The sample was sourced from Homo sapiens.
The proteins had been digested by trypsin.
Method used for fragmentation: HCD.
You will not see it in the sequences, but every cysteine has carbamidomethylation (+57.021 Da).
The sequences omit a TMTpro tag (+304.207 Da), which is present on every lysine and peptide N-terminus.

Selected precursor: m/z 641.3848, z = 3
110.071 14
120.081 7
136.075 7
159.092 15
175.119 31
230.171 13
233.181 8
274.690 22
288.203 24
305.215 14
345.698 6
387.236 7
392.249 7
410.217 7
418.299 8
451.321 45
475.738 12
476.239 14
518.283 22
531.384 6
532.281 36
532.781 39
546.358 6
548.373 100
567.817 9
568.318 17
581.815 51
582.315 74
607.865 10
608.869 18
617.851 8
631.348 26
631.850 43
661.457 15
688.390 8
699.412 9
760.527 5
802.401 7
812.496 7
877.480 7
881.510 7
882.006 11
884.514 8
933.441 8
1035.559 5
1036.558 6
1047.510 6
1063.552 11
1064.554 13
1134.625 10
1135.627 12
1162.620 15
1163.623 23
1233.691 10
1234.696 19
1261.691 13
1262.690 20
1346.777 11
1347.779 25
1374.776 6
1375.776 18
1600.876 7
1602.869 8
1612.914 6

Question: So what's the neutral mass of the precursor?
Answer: In daltons, 1921.133, from (m/z − 1.00728) × 3.

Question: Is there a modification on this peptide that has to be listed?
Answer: The answer is no.

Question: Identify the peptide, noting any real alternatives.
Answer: NRDEMLVVLPK
Confidence: near certain, 99%

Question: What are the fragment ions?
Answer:
548.373,y2
581.815,b7²⁺
451.321,y1
532.781,b6²⁺ M+1
532.281,b6²⁺
631.348,b8²⁺
1347.779,y9
274.690,y2²⁺
1262.690,b8 M+1
661.457,y3
1162.620,b7
305.215,cleaved tag
1261.691,b8
1064.554,b6 M+1
1135.627,a7 M+1
475.738,b5²⁺
1063.552,b6
1346.777,a9
1134.625,a7
1233.691,a8
933.441,b5-NH3
802.401,b4-NH3
410.217,b4²⁺
1374.776,b9
345.698,b3²⁺
1036.558,a6 M+1
760.527,y4
1035.559,a6

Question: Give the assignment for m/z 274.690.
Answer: What appears at m/z 274.690 is y2²⁺, namely the last 2 residues (PK), charge 2+.

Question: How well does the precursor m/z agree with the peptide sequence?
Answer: Since the calculated m/z is 641.3845, the error works out to +0.5 ppm.

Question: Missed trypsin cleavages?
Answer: Yes, 1; the enzyme did not cut after R2.